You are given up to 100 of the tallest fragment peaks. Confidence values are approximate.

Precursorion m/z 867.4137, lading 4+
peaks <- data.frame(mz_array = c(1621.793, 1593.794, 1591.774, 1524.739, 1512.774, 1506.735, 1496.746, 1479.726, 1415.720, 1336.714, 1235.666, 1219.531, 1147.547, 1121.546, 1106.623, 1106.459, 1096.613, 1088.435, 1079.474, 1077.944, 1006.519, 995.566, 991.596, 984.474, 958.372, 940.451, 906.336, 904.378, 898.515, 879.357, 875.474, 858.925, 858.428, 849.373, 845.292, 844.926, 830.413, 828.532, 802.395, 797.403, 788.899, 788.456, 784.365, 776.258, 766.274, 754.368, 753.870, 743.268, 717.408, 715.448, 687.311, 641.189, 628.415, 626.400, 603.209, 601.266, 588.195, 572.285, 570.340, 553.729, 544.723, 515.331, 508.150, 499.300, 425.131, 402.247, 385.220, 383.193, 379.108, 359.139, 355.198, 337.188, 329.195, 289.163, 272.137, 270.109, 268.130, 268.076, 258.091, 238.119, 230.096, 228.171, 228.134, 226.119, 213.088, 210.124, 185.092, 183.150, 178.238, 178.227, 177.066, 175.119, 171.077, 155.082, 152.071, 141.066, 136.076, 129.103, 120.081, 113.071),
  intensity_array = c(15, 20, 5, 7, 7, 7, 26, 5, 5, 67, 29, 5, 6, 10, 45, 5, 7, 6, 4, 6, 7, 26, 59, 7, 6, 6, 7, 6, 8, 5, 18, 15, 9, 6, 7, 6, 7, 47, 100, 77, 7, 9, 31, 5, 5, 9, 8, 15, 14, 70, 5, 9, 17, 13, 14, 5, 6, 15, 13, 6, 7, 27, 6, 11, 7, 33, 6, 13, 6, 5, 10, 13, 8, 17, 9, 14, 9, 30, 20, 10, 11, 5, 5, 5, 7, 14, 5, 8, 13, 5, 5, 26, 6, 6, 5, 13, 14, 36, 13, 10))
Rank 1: C[Carbamidomethyl]PGC[Carbamidomethyl]SLDTC[Carbamidomethyl]EC[Carbamidomethyl]PDHILLGSVVTPSGQPLLGAR
ID confidence: very likely, 90%
Competing matches: none
Modified residues: carbamidomethylation on C1, carbamidomethylation on C4, carbamidomethylation on C9 and carbamidomethylation on C11 | Formula: C144H236N42O49S4 | Precursor mass error: +3.1 ppm | Explained intensity: 11% | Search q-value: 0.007 | Organism: Homo sapiens
Assigned peaks:
175.119 y1
230.096 a2
258.091 b2
626.400 y6
845.292 b14(2+)
898.515 y9
958.372 b16(2+)
995.566 y10
1077.944 b19-18(2+)
1096.613 y11
1496.746 y28(2+)

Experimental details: Taxon: Homo sapiens. Sample details: material: annulus fibrosus; clinical group: adolescent idiopathic scoliosis (young, non-degenerated); treatment: ex vivo explant culture with heavy arginine and lysine in hypoxia (1% oxygen); time: 7 days; medium: arginine- and lysine-free alpha-MEM with 10% dialysed FBS, Arg6 and Lys4. The protein sample was treated with trypsin for digestion. Acquisition: HCD on Orbitrap Fusion Lumos.